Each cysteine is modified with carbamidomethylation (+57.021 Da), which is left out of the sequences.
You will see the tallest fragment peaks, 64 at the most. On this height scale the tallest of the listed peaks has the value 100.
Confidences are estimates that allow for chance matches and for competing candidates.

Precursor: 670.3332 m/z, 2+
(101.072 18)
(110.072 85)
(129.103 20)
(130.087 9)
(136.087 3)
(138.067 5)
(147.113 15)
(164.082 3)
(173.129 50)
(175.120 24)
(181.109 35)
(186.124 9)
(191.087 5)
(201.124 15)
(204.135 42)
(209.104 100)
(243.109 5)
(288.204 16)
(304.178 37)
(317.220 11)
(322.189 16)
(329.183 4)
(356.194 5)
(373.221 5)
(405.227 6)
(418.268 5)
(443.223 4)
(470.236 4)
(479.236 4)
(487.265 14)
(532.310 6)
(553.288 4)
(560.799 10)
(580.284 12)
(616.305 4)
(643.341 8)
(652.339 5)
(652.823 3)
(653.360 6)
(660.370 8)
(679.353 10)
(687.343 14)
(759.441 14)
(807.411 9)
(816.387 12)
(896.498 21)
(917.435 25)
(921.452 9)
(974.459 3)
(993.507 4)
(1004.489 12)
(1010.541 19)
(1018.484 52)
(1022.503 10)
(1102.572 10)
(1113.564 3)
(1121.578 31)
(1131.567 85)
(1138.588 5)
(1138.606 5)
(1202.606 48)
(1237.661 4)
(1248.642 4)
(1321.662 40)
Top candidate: HALTTEAENPTR (confidence 99%)
Modified residues: none
Molecular formula: C55H90N18O21
Monoisotopic mass: 1338.6528 Da
Explained intensity: 53%
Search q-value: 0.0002
Protein's organism: Streptomyces rimosus
Observed mass: 1338.652 Da
Assigned peaks: imm(H) (110.072), y1 (175.120), a2 (181.109), b2 (209.104), b3-H2O (304.178), b3 (322.189), y3-NH3 (356.194), y3 (373.221), b4-H2O (405.227), y4-NH3 (470.236), y4 (487.265), y5 (616.305), y6 (687.343), y7 (816.387), y8 (917.435), y9 (1018.484), y10-H2O (1113.564), y10 (1131.567), y11 (1202.606)

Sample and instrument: Sample source (organism): Streptomyces rimosus subsp. rimosus. Sample details: material: cells. For digestion, trypsin was used. Mass spectrometer used: Q Exactive HF. Peaks come from MaxQuant's processed lists, in which most multiply charged fragments are given as 1+.